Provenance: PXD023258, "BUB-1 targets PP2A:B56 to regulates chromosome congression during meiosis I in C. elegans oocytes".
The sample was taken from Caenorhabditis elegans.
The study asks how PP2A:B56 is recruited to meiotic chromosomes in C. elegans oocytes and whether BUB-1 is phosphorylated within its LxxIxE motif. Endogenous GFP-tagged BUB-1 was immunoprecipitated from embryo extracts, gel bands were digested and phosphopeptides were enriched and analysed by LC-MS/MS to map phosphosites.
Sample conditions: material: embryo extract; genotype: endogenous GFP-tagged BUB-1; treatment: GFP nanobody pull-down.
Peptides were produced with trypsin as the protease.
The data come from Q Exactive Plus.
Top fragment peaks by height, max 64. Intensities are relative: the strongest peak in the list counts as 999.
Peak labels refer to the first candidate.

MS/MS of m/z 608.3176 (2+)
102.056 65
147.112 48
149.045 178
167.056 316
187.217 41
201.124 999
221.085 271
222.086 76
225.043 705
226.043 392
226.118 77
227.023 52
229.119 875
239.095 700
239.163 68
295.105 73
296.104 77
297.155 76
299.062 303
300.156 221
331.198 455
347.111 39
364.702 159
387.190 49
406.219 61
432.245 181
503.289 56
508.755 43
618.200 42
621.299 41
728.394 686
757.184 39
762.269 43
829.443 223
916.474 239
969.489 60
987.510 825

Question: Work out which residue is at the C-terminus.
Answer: Residue: lysine (K).

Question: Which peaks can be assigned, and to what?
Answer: E immonium = 102.056, y1 = 147.112, a2 = 201.124, int. PQ = 226.118, b2 = 229.119, int. PQA = 297.155, b3 = 300.156, y3 = 331.198, y7++ = 364.702, b4 = 387.190, y8-H2O++ = 406.219, y4 = 432.245, y5 = 503.289, y7 = 728.394, y8 = 829.443, y9 = 916.474, y10 = 987.510

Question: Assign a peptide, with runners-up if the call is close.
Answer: VEASTPQATPSK - 99%